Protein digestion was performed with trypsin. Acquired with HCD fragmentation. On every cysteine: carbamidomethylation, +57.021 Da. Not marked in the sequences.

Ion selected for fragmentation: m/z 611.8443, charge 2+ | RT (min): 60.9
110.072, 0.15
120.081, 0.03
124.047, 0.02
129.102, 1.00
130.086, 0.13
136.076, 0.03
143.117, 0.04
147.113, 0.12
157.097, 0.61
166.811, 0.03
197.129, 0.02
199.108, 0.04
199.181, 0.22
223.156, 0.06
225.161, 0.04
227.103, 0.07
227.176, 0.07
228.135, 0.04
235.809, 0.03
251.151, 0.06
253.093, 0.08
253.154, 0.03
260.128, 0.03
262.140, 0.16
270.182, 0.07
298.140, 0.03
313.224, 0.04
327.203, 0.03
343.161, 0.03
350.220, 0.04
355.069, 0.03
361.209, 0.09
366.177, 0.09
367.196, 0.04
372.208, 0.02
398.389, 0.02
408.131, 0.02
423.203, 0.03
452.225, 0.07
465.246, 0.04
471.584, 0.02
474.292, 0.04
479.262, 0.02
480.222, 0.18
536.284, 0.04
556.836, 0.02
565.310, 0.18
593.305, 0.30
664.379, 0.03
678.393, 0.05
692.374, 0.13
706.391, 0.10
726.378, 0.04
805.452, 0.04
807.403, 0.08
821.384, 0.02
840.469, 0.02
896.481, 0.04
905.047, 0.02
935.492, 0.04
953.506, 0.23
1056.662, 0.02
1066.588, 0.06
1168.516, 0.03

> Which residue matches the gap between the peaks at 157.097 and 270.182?
Peak-to-peak difference 113.085; matches leucine or isoleucine (L/I), residue mass 113.084.

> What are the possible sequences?
- (carb)-LLGGLDHIVDK, 99%

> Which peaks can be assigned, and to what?
a1 129.102; b1 157.097; y9 953.506; y2 262.140; Imm-H 110.072; y1-NH3 130.086; y1 147.113; int LDH 366.177; y3 361.209; int DH 253.093; b2 270.182; int HI-CO 223.156; int HI 251.151; y10 1066.588; int DHIV 465.246; y6 726.378; int LGG 228.135; int HIV 350.220; y4 474.292; y8 896.481; y9-H2O 935.492; b3 327.203; int GGLD 343.161; int LDHI 479.262

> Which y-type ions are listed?
y1, y2, y3, y4, y6, y8, y9 and y10.

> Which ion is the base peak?
You are looking at a1 at m/z 129.102, which corresponds to the first residue (L), charge 1+, minus CO.

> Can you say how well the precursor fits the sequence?
Theoretical m/z 611.8431; mass error +1.9 ppm.